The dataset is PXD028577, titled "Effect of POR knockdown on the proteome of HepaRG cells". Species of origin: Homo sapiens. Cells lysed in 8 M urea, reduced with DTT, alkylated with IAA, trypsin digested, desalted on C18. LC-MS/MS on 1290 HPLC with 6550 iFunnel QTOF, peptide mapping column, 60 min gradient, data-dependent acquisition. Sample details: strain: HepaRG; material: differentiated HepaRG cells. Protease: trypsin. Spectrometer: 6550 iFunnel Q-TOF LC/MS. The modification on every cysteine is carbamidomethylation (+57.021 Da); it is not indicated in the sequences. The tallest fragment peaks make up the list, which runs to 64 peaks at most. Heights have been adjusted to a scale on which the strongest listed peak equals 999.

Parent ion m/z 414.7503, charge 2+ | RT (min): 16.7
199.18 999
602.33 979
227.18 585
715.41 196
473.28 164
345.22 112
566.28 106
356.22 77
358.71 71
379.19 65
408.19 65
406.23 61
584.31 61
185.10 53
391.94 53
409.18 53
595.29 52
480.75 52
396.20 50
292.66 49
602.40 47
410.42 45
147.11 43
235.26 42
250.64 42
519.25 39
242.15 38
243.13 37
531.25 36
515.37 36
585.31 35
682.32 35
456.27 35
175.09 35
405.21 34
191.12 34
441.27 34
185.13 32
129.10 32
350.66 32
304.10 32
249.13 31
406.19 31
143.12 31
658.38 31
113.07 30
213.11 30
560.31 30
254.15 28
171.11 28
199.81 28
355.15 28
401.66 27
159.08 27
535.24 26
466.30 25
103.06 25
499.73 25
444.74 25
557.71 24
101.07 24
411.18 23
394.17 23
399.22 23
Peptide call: LLEQGLR, 0.95
Modified residues: none
Formula: C36H65N11O11
Theoretical neutral mass: 827.4865 Da
Share of listed intensity explained: 64%
Order not shown by the fragments: G5-R7
Labelled peaks:
mz,ion
199.18,a2
602.33,y5
227.18,b2
715.41,y6
473.28,y4
345.22,y3
356.22,b3
406.23,precursor-NH3++
584.31,y5-H2O
292.66,y5-H2O++
243.13,int(LE)
143.12,int(GL-CO)
171.11,int(GL)
101.07,Q immonium